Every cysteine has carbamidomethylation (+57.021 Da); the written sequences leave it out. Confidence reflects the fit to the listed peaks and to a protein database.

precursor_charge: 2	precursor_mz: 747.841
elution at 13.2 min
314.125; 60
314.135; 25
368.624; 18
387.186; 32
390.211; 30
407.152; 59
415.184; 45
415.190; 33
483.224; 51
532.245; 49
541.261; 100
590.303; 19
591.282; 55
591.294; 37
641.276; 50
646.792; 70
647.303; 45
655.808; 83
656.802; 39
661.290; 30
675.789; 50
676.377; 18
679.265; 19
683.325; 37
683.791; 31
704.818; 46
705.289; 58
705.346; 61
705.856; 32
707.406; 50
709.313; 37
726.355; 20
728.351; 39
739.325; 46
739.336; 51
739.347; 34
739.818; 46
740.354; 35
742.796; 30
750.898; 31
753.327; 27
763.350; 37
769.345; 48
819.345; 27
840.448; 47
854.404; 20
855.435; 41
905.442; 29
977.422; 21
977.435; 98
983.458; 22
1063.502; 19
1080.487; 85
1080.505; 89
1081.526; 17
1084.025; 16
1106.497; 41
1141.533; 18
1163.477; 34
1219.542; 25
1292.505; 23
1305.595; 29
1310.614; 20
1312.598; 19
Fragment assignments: b3 at 314.135; a4 at 387.186; b4 at 415.184; y8-H2O++ at 483.224; y9-NH3++ at 532.245; y10++ at 591.282; b6 at 641.276; y11-H2O++ at 646.792; y11++ at 655.808; y6-NH3 at 709.313; y6 at 726.355; parent-NH3++ at 739.336; b7 at 769.345; y7 at 854.404; b9 at 977.435; y8 at 983.458; y9 at 1080.505; b11 at 1219.542; y11 at 1310.614
Top hit: SPETPEQHAQNEK
Est. probability: 99%
Theoretical neutral mass: 1493.6746 Da | Intensity explained: 35% | Cleavages seen: 8 of 12 | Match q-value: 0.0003 | Protein match: Butyrate:acetyl-CoA coenzyme A-transferase (NEF87_002311, A0ABY6HRH6) | Protein positions: 204-216 | Protein's organism: Candidatus Lokiarchaeum | Precursor neutral mass: 1493.667 Da | Order not fixed by the main ion series: S1-P2, H8-A9, Q10-N11, E12-K13

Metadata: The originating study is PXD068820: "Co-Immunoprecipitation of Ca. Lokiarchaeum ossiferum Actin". The origin of the sample is Candidatus Lokiarchaeum ossiferum. Sample conditions: material: formaldehyde-crosslinked cell lysate; treatment: anti-Lokiactin antibody pull-down; extract: immunoprecipitation, on-bead digest. Proteins were subjected to digestion with trypsin. Acquisition instrument: timsTOF HT.